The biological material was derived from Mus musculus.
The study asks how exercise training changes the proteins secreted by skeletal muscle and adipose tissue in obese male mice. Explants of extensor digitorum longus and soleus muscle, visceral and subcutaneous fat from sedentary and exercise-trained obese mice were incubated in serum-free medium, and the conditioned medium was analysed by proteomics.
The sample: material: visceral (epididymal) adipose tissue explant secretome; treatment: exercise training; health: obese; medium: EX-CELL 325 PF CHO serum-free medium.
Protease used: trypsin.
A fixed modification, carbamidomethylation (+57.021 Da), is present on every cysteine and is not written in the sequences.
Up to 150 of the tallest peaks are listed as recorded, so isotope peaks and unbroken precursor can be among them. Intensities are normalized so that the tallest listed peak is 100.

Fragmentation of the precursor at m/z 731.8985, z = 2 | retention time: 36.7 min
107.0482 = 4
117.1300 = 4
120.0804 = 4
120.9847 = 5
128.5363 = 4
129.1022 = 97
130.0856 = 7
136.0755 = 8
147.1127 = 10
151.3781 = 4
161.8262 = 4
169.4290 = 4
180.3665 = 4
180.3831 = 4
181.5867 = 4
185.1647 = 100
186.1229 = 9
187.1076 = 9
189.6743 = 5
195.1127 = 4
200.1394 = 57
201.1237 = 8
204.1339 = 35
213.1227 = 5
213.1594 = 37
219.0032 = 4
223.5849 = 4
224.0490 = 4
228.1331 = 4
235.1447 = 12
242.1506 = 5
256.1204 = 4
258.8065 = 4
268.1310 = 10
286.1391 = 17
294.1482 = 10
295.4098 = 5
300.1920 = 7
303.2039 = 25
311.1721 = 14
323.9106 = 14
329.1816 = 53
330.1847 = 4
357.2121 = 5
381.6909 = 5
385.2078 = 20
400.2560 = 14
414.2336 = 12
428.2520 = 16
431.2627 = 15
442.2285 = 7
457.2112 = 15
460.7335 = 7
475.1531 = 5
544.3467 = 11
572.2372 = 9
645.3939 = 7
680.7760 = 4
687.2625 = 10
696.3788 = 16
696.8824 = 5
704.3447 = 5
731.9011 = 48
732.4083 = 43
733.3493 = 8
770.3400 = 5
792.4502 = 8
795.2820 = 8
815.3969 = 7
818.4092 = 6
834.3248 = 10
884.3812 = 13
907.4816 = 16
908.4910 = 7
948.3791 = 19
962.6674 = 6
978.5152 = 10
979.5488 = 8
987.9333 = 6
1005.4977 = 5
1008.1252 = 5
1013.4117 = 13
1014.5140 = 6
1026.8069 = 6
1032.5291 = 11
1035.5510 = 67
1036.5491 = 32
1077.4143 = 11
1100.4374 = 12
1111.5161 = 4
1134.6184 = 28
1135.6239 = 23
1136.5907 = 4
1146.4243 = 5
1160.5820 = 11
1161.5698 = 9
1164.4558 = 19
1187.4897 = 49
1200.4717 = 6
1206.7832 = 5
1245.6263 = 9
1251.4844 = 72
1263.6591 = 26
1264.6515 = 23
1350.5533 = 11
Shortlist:
#1 AKEVGADFTIQVGK, probability 99%
Modified residues: none
Error: -0.2 ppm
Cleavages seen: 13 of 13
Source protein: Sorbitol dehydrogenase (Sord, Q64442)
Position in protein: 213-226
Measured neutral mass: 1461.782 Da
Order not shown by the fragments: none
Labelled peaks: y1-H2O 129.1022, y10 1035.5510, b2 200.1394, b3 329.1816, precursor++ 731.9011, precursor++ isotope 732.4083, y2 204.1339, y10 isotope 1036.5491, y11 1134.6184, y12 1263.6591, y3 303.2039, y11 isotope 1135.6239, y12 isotope 1264.6515, internal-EVG 286.1391, b4 428.2520, y13++ 696.3788, y8 907.4816, y4 431.2627, b3-H2O 311.1721, a4 400.2560, y4-NH3 414.2336, y5 544.3467, b10 1032.5291, b11 1160.5820, y1 147.1127, y9 978.5152, internal-EVG-H2O 268.1310, y2-NH3 187.1076, y12-H2O 1245.6263, y2-H2O 186.1229, y7 792.4502, y6 645.3939, y8 isotope 908.4910, y1-NH3 130.0856, b10-H2O 1014.5140, b8 818.4092, y13++ isotope 696.8824, internal-KEV 357.2121, internal-VGA 228.1331, b3 isotope 330.1847, imm(F) 120.0804
Further peaks fit a co-eluting peptide: LVSSENFDDYM[Oxidation]K [z=2] - b2 213.1594, y2 294.1482, b3 300.1920, y3 457.2112, y4 572.2372, y5 687.2625, y7 948.3791, y8 1077.4143, y9 1164.4558, y10 1251.4844, y11 1350.5533